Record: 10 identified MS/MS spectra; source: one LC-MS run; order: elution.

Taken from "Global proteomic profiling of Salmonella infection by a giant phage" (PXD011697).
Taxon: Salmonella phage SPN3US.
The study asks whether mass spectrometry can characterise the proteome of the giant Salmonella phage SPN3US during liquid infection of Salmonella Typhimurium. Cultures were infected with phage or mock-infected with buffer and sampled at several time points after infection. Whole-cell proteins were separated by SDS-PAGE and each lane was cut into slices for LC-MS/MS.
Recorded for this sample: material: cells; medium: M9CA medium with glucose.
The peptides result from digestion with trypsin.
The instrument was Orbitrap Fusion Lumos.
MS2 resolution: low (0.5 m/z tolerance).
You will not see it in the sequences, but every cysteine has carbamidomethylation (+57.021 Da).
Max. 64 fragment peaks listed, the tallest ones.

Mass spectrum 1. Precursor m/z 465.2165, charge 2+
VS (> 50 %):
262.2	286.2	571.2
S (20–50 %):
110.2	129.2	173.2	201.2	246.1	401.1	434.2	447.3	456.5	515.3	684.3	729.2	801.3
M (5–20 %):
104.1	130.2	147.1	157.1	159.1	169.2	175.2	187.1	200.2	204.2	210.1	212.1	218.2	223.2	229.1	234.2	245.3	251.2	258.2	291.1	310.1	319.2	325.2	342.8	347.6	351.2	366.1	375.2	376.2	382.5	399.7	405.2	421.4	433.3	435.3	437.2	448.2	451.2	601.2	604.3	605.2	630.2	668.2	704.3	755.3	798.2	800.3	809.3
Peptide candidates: {"MNLHGDSR": 0.99}
Chemical formula: C36H60N14O13S; Bond coverage: 6 of 7; Residues whose order the peaks leave open: G5-D6
Peak identities:
y2 262.2
y5 571.2
y5(2+) 286.2
y4 434.2
b2 246.1
precursor-18(2+) 456.5
immonium H 110.2
y6 684.3
y6(2+) 342.8
y1 175.2
y7(2+) 399.7
b6 668.2
b2-17 229.1
b7 755.3
y1-18 157.1
y4+i 435.3

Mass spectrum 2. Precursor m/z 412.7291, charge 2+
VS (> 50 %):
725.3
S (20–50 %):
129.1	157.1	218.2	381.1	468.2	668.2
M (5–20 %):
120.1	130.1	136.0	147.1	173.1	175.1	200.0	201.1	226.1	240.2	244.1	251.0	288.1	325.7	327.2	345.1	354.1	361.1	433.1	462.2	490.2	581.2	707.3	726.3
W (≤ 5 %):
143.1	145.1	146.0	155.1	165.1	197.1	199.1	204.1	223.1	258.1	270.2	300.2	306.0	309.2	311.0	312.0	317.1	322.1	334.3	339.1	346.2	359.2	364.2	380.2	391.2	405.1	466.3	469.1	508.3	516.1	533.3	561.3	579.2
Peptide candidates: {"VGSLSYAK": 0.99}
Chemical formula: C37H61N9O12; Bond coverage: 7 of 7; Protein match: Putative virion structural protein 4 (SPN3US_0050, G5DEE3); Species: Salmonella phage; Residues whose order the peaks leave open: none
Peak identities:
y7 725.3
y4 468.2
y2 218.2
b2 157.1
y6 668.2
a2 or y1-18 129.1
y3 381.1
y1 147.1
y7-18 707.3
y5 581.2
y6-18(2+) 325.7
y2-18 200.0
immonium Y 136.0
b3 244.1
y7+i 726.3
b4-18 339.1
y4+i 469.1

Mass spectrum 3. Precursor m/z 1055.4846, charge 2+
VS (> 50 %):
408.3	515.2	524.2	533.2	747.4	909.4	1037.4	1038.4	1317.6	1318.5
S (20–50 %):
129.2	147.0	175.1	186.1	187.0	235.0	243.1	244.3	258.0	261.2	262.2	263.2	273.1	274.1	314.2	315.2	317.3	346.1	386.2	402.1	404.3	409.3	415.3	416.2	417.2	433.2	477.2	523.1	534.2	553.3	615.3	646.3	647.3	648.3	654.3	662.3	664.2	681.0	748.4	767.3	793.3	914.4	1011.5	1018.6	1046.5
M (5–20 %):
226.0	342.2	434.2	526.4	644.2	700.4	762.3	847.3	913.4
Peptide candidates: {"GANVLYVGSTADDGTASGDDPK": 0.90}
Chemical formula: C87H136N24O37; Bond coverage: 6 of 21; Protein match: Virion structural protein (SPN3US_0141, G5DEN4); Species: Salmonella phage; Residues whose order the peaks leave open: G1-A2, L5-D13, G14-D20
Peak identities:
a4 314.2
b2 129.2
y1 147.0
y2 244.3
precursor-18(2+) 1046.5
b3 243.1
b7-17 700.4
b3-17 226.0
y9 847.3
b4 342.2

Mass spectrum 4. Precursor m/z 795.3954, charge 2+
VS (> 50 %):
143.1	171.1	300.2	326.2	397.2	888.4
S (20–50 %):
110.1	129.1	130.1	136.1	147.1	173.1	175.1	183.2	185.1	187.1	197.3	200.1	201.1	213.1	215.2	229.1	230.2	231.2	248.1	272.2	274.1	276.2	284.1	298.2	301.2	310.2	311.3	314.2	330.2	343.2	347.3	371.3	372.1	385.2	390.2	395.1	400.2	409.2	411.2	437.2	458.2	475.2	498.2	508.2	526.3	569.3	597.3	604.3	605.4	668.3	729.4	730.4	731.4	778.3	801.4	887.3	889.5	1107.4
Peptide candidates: {"AVEALDNCIEQVTK": 0.99}
Chemical formula: C66H112N18O25S; Bond coverage: 8 of 13; Residues whose order the peaks leave open: A1-V2, L5-I9
Peak identities:
a2 143.1
b2 171.1
b3 300.2
b4 371.3
a3 272.2
y1-18 129.1
y2 248.1
y1 147.1
y3 347.3
y5 604.3
a4 343.2
y2-18 230.2
y4 475.2
y3-17 330.2
y4-17 458.2

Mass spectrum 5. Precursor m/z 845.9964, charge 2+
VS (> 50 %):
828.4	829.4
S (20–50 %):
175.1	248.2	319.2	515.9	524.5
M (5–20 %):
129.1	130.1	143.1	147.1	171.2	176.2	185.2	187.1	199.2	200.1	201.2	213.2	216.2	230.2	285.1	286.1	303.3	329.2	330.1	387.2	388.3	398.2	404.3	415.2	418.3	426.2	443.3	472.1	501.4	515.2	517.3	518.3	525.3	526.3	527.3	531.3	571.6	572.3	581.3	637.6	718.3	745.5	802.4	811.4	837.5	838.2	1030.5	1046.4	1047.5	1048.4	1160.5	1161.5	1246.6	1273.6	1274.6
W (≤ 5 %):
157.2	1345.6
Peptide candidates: {"RQLSFLTNSLLVATK": 0.99}
Chemical formula: C76H131N21O22; Bond coverage: 9 of 14; Protein match: UvsX protein (SPN3US_0216, G5DEV9); Species: Salmonella phage; Residues whose order the peaks leave open: R1-Q2, S4-L6, T7-S9
Peak identities:
b7-18 828.4
b9(2+) 524.5
y2 248.2
y3 319.2
y1 147.1
a1 or y1-18 129.1
y4 418.3
y2-18 230.2
b10 1160.5
y5 531.3
b2 285.1
b6 745.5
b3 398.2
b9-17 1030.5
b11 1273.6

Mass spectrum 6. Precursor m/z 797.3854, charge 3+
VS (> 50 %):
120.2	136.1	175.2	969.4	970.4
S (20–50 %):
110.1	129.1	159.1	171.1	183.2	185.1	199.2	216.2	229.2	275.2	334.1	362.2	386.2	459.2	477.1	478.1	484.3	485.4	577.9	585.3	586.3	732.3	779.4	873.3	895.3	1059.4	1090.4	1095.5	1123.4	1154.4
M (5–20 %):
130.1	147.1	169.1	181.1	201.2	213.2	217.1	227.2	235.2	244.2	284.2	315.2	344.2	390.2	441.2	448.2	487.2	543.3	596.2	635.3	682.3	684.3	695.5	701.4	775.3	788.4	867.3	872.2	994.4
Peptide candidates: {"RGM[Oxidation]EIEYVELPTSSFAEM[Oxidation]IR": 0.90}
Chemical formula: C103H164N26O35S2; Bond coverage: 8 of 19; Protein match: Uncharacterized protein (SPN3US_0135, G5DEM8); Species: Salmonella phage; Residues whose order the peaks leave open: R1-M3, E4-E6, P11-F15, A16-I19
Peak identities:
b17-18(2+) 969.4
immonium Y 136.1
y1 175.2
immonium F 120.2
a1 129.1
b5-18 585.3
b9 1123.4
y10 1154.4
y10(2+) 577.9
b7 895.3
b6 732.3
a7 867.3
y5 635.3
b7(2+) 448.2
b8 994.4
b3(2+) 181.1

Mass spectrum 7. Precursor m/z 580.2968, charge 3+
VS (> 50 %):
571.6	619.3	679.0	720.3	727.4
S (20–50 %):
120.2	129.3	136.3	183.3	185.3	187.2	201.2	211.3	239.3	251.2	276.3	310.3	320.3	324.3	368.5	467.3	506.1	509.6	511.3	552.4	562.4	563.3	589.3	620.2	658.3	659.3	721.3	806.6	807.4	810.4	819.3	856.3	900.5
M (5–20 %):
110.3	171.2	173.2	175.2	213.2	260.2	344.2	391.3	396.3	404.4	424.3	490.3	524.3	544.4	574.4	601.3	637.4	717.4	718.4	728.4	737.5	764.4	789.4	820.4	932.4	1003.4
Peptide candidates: {"MFTGSIVALVTPMDEK": 0.99}
Chemical formula: C77H127N17O24S2; Bond coverage: 8 of 15; Residues whose order the peaks leave open: M1-S5, V7-A8, P12-M13, E15-K16
Peak identities:
y5 619.3
y6 720.3
immonium F 120.2
y7 819.3
y2 276.3
a2 251.2
y5+i 620.2
y6+i 721.3
y8 932.4
precursor-18(3+) 574.4
b8-18 789.4
y5-18 601.3
b8(2+) 404.4
b5 524.3
y7+i 820.4
b6 637.4
y3 391.3

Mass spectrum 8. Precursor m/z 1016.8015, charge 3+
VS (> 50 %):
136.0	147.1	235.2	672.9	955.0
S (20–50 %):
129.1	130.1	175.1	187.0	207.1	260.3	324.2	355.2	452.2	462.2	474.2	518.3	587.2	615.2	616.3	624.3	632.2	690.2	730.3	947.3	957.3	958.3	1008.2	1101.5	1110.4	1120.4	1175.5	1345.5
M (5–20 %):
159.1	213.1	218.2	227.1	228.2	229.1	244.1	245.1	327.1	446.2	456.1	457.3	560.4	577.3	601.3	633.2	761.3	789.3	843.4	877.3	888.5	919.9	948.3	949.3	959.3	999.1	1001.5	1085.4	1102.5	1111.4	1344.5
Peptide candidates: {"GEPPEQYDLNYIDGLPHYWENEEIK": 0.90}
Chemical formula: C139H194N32O46; Bond coverage: 10 of 24; Protein match: Putative DNA-directed RNA polymerase beta subunit 3 (SPN3US_0042, G5DED5); Species: Salmonella phage; Residues whose order the peaks leave open: G1-E2, P3-L15
Peak identities:
y23(3+) 955.0
y10(2+) 672.9
immonium Y 136.0
y1 147.1
y1-18 129.1
y8 1110.4
y2 260.3
y7 947.3
y9(2+) 624.3
y7(2+) 474.2
y5 632.2
b2 187.0
y4 518.3
y8+i 1111.4
y10 1344.5
y6 761.3
immonium W 159.1
y7+i 948.3
y16-18(2+) or a9 1001.5

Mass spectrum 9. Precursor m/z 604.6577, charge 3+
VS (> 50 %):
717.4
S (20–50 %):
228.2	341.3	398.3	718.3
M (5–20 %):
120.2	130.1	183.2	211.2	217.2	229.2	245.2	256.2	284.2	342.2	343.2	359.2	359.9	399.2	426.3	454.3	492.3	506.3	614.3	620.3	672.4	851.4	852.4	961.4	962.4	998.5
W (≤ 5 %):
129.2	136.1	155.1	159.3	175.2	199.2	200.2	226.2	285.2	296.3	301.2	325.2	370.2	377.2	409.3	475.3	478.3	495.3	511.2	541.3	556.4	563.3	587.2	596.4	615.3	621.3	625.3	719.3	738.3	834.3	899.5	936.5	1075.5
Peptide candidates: {"INLIPWNPFPGAPYGR": 0.99}
Chemical formula: C88H126N22O20; Bond coverage: 10 of 15; Residues whose order the peaks leave open: I1-N2, P5-W6, P8-F9, P13-G15
Peak identities:
y7 717.4
y7+i 718.3
b3 341.3
b2 228.2
y7(2+) 359.2
y9 961.4
y4 492.3
b7 851.4
y9+i 962.4
b4 454.3
y6 620.3
b7+i 852.4
immonium F 120.2
a2 200.2
immonium Y 136.1
y6+i 621.3
y1 175.2
y3-18 377.2
y10 1075.5
y5 563.3

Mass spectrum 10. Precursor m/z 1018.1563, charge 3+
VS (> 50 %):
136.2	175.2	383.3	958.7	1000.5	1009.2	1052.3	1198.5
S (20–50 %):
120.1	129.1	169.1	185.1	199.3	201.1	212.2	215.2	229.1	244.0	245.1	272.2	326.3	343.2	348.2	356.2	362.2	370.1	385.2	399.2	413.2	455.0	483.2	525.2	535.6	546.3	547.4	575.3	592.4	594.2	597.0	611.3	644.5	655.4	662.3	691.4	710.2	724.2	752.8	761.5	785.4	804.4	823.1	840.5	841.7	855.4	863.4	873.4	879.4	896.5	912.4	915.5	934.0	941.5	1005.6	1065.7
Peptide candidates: {"M[Oxidation]DVYTTIGPLDLDVSAFPADEYTFSLR": 0.90}
Chemical formula: C138H206N30O46S; Bond coverage: 7 of 26; Protein match: Putative virion structural protein 2 (SPN3US_0048, G5DEE1); Species: Salmonella phage; Residues whose order the peaks leave open: M1-V3, T5-I7, G8-V14, S15-F17, P18-D20, E21-L26
Peak identities:
y10 1198.5
immonium Y 136.2
y1 175.2
immonium F 120.1
b4 525.2
b3 362.2
b7 840.5
y7 915.5
b8-18 879.4
y13(2+) 752.8